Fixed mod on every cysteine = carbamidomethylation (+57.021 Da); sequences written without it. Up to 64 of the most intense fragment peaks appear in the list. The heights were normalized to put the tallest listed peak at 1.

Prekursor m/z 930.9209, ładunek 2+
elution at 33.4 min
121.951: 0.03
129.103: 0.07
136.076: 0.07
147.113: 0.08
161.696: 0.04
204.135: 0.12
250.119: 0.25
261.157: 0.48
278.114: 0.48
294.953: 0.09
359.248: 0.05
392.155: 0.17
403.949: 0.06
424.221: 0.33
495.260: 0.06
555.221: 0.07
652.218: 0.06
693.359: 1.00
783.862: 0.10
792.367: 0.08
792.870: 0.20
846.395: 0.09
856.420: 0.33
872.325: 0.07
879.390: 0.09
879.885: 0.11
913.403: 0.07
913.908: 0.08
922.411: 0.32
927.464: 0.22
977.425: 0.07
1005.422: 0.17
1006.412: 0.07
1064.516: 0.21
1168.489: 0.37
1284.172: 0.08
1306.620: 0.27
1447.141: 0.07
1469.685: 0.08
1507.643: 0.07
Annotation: 693.359: y7; 261.157: y3; 278.114: b2; 1168.489: b9; 856.420: y8; 424.221: y4; 922.411: precursor-17^2; 1306.620: y12; 250.119: a2; 927.464: y9; 1064.516: y10; 392.155: b3; 1005.422: b8; 204.135: y2; 783.862: y14-17^2; 147.113: y1; 1469.685: y13; 792.367: y14^2; 136.076: immonium Y; 129.103: y1-18; 555.221: b4; 977.425: a8; 495.260: y5
Candidate peptides: {"NYNYNQHAYPTAYGGK": "99%"}
Molecular formula: C84H113N23O26 | Calculated monoisotopic mass: 1859.8227 Da | Mass error: +2.4 ppm | Bonds covered: 12 of 15 | Source protein: Dermokine (DMKN, Q6E0U4) | Residues: 430-445 | Organism: Homo sapiens | Order not shown by the fragments: N1-Y2, N5-Q6, P10-T11

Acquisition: Sample: Homo sapiens. For these spectra the fragmentation method was HCD.